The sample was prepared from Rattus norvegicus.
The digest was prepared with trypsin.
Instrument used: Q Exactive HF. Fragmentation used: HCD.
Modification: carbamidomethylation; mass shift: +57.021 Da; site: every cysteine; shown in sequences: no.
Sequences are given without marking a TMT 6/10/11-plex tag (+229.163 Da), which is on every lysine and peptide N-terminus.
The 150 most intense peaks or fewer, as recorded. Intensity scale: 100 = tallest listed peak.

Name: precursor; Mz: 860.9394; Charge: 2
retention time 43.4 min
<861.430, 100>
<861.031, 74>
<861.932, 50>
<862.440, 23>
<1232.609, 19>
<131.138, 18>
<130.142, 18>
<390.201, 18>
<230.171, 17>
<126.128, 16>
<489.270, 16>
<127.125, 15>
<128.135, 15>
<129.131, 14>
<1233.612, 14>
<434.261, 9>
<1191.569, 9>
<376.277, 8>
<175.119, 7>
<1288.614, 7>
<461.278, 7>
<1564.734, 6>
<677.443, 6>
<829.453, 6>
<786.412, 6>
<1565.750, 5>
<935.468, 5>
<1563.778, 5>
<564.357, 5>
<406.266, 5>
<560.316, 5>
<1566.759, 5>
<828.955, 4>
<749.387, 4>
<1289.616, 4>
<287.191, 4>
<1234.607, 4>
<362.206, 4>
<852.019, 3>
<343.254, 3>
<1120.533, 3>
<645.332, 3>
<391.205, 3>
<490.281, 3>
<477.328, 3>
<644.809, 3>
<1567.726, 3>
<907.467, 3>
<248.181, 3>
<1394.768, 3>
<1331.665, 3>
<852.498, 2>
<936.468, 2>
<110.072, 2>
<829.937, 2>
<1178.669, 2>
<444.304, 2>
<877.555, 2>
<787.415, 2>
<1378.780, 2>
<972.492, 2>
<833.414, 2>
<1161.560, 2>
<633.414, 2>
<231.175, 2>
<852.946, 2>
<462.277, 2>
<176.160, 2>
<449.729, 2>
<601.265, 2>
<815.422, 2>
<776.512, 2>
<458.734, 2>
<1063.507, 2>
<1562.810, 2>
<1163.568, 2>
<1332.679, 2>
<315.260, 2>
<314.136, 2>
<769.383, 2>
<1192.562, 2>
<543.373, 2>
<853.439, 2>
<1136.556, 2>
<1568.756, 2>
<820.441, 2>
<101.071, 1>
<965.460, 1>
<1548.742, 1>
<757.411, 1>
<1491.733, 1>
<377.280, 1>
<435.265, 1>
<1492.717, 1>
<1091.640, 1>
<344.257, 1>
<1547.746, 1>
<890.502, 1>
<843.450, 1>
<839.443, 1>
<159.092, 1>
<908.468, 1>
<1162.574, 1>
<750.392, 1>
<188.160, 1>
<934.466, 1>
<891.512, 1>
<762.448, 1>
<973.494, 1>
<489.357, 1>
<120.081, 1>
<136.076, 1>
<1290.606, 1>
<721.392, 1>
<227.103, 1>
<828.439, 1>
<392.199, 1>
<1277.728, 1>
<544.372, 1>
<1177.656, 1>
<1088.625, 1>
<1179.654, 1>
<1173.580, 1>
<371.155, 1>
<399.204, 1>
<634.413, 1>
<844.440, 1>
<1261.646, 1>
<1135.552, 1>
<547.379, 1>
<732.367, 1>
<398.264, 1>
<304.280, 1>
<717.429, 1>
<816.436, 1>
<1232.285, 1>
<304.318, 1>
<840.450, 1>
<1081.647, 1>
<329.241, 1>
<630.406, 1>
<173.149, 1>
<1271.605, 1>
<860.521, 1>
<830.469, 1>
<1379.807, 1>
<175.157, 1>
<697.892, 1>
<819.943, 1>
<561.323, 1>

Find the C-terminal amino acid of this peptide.
Arginine, i.e. R.

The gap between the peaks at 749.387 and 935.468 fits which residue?
The gap amounts to 186.081; the matching residue is tryptophan (W) at residue mass 186.079.

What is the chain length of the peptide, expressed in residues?
The peptide has 12 residues.

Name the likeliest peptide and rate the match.
CVPYWPEVGTQR (confident, 99%)

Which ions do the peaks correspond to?
- y10, 1232.609
- reporter ion, 131.138
- reporter ion, 130.142
- b1, 390.201
- whole tag, 230.171
- reporter ion, 126.128
- b2, 489.270
- reporter ion, 127.125
- reporter ion, 128.135
- reporter ion, 129.131
- y10 13C, 1233.612
- y1, 175.119
- a2, 461.278
- y7, 786.412
- b5, 935.468
- y5, 560.316
- b4, 749.387
- y10 13C2, 1234.607
- a1, 362.206
- b1 13C, 391.205
- a5, 907.467
- y11, 1331.665
- b5 13C, 936.468
- y7 13C, 787.415
- y8, 972.492
- b7, 1161.560
- whole tag 13C, 231.175
- a2 13C, 462.277
- y11 13C, 1332.679
- y7-NH3, 769.383
- Q immonium, 101.071
- W immonium, 159.092
- a5 13C, 908.468
- b4 13C, 750.392
- y8 13C, 973.494
- Y immonium, 136.076
- a4, 721.392
- y9, 1135.552
- y5 13C, 561.323
Apparently also in the isolation window: GFPPEAINNFCAR (2+, m/z 861.44): b2 434.261, b5 757.411, y8 965.460, y11 1288.614, b12 1547.746